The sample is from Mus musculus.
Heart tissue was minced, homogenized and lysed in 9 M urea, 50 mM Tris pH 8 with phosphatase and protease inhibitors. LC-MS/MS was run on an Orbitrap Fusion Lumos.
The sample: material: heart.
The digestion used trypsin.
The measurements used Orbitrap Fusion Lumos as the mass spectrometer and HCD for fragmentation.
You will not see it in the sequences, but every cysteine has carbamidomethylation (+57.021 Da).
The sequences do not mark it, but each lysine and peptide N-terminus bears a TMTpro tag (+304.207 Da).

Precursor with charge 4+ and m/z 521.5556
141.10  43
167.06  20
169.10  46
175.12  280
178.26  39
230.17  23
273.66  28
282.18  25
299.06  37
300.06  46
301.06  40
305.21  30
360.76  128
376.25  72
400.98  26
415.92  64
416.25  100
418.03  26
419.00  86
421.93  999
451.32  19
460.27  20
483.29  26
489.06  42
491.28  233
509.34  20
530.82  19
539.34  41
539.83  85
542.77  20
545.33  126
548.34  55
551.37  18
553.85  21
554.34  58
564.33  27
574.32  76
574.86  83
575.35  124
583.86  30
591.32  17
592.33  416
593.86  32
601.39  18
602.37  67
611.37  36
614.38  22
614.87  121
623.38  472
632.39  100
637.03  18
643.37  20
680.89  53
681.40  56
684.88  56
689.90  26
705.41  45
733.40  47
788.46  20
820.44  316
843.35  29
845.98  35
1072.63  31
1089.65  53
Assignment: ADTLDPALLRPGRLDR
Estimated confidence: 0.99
Mods: only the fixed ones
Formula: C84[13C]7H156N26[15N]2O27
Monoisotopic mass: 2082.1870 Da
Precursor error: +3.0 ppm
Intensity explained: 70%
Backbone bonds with an ion: 7 of 15
Protein match: 26S proteasome regulatory subunit 6B (Psmc4, P54775)
Position in protein: 314-329
Protein's organism: Mus musculus
Precursor neutral mass: 2082.193 Da
Peaks accounted for: 421.93 -> y11(3+) | 623.38 -> y11-18(2+) | 592.33 -> b3 | 820.44 -> b5 | 175.12 -> y1 | 491.28 -> b2 | 575.35 -> y10-17(2+) | 632.39 -> y11(2+) | 539.83 -> y9-17(2+) | 574.86 -> y10-18(2+) | 574.32 -> b3-18 | 376.25 -> b1 | 681.40 -> y12-18(2+) 13C | 680.89 -> y12-18(2+) | 169.10 -> PA internal | 705.41 -> b4 | 141.10 -> PA-28 internal | 539.34 -> y9-18(2+) | 305.21 -> intact tag | 583.86 -> y10(2+) | 564.33 -> a3 | 689.90 -> y12(2+) | 483.29 -> y8-17(2+) | 282.18 -> PAL internal | 460.27 -> y12(3+) | 788.46 -> y14-17(2+) | 637.03 -> b15(3+) | 551.37 -> PALLR internal